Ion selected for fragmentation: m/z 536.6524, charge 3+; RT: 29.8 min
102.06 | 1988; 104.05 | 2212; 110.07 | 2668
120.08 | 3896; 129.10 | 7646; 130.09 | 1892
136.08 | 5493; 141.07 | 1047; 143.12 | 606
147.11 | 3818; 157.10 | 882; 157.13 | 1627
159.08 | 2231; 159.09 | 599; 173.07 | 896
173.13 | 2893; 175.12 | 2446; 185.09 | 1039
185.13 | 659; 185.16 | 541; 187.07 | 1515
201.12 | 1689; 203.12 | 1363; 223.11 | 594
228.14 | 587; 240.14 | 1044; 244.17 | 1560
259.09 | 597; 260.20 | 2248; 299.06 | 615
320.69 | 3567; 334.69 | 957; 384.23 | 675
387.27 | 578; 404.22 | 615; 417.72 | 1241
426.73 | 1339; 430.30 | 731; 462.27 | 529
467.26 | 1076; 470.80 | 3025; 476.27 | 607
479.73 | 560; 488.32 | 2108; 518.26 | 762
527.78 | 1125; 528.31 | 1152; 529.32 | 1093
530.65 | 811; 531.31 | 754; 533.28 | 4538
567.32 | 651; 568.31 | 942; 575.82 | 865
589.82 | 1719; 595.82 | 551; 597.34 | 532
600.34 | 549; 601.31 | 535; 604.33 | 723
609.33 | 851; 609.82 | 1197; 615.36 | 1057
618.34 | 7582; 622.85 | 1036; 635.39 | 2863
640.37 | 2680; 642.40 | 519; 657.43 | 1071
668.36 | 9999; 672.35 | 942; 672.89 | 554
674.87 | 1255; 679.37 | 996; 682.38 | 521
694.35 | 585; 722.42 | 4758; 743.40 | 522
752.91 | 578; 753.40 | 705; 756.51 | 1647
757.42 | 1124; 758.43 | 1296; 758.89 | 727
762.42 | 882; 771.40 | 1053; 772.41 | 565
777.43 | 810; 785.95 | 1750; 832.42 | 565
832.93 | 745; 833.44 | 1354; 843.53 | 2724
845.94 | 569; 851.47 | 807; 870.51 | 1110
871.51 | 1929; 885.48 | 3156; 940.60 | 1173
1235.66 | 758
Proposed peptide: GGLRFHPSVNLGILK
Posterior probability: 99%
Modified residues: none; Formula: C74H122N22O18; Mass error: +2.9 ppm; Share of listed intensity explained: 50%; Protein's organism: Akkermansia muciniphila; Residues whose order the peaks leave open: G1-L3
Labelled peaks:
668.36  b6
129.10  y1-H2O
618.34  b12²⁺
722.42  b14-H2O²⁺
533.28  b10²⁺
120.08  imm(F)
147.11  y1
470.80  y9²⁺
843.53  y8
640.37  a6
110.07  imm(H)
260.20  y2
130.09  y1-NH3
589.82  b11²⁺
756.51  y7
426.73  b8²⁺
674.87  b13²⁺
417.72  b8-H2O²⁺
609.82  b12-NH3²⁺
940.60  y9
467.26  b9-H2O²⁺
657.43  y6
185.09  PS internal
334.69  b6²⁺
568.31  PSVNLG internal
157.10  PS-CO internal
609.33  b12-H2O²⁺
530.65  precursor-H2O³⁺
1235.66  b12
531.31  b5
430.30  y4
384.23  b4
476.27  b9²⁺
228.14  b3

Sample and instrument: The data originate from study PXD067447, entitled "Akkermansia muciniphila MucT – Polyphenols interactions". Taxon: Akkermansia muciniphila ATCC BAA-835. Experimental condition: strain: MucT (ATCC BAA-835); material: cells; medium: basal medium; treatment: vehicle control; time: 12 h. Protein digestion was performed with trypsin. Setup: Orbitrap Exploris 480, HCD.